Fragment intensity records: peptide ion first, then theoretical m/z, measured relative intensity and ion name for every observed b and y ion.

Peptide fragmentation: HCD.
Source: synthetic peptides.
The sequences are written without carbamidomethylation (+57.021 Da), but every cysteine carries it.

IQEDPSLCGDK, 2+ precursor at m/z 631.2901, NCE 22
1020.430|1.000 (y9); 242.150|0.900 (b2); 776.361|0.503 (y7); 891.388|0.299 (y8); 486.219|0.283 (b4); 574.748|0.273 (y10²⁺); 371.193|0.191 (b3); 479.192|0.074 (y4)
783.388|0.052 (b7); 319.161|0.048 (y3); 147.113|0.044 (y1); 1148.489|0.033 (y10); 592.276|0.031 (y5); 679.308|0.029 (y6); 446.197|0.019 (y8²⁺)

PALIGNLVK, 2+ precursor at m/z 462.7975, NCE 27
756.498|1.000 (y7); 169.097|0.814 (b2); 827.535|0.642 (y8); 643.414|0.538 (y6); 530.330|0.496 (y5); 282.181|0.435 (b3); 147.113|0.222 (y1); 679.414|0.129 (b7)
395.265|0.103 (b4); 566.330|0.087 (b6); 246.181|0.078 (y2); 778.482|0.042 (b8)

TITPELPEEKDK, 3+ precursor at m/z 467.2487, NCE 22
593.304|1.000 (y10²⁺); 542.780|0.348 (y9²⁺); 215.139|0.193 (b2); 745.373|0.063 (y6); 316.187|0.051 (b3); 373.190|0.040 (y6²⁺); 542.282|0.034 (b5); 147.113|0.028 (y1)
429.732|0.018 (y7²⁺); 649.846|0.015 (y11²⁺); 858.457|0.015 (y7); 569.803|0.014 (b10²⁺); 494.253|0.013 (y8²⁺)

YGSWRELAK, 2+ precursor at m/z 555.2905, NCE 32
147.113|1.000 (y1); 963.468|0.499 (b8); 946.510|0.289 (y8); 892.431|0.247 (b7); 218.150|0.230 (y2); 802.457|0.196 (y6); 889.489|0.191 (y7); 473.759|0.191 (y8²⁺)
779.347|0.149 (b6); 221.092|0.140 (b2); 445.248|0.099 (y7²⁺); 616.378|0.077 (y5); 650.305|0.062 (b5); 331.234|0.061 (y3); 308.124|0.031 (b3); 390.177|0.031 (b6²⁺)

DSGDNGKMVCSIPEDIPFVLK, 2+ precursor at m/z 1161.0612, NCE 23
1057.593|1.000 (y9); 1103.548|0.759 (y20²⁺); 974.008|0.508 (y17²⁺); 603.386|0.477 (y5); 1264.530|0.455 (b12); 1718.736|0.408 (b16); 1605.652|0.363 (b15); 716.471|0.349 (y6)
1417.740|0.307 (y12); 904.383|0.255 (b9); 1031.466|0.233 (b19²⁺); 1516.808|0.216 (y13); 1647.849|0.214 (y14); 805.315|0.199 (b8); 1060.032|0.195 (y19²⁺); 1257.709|0.163 (y11)
1088.008|0.141 (b20²⁺)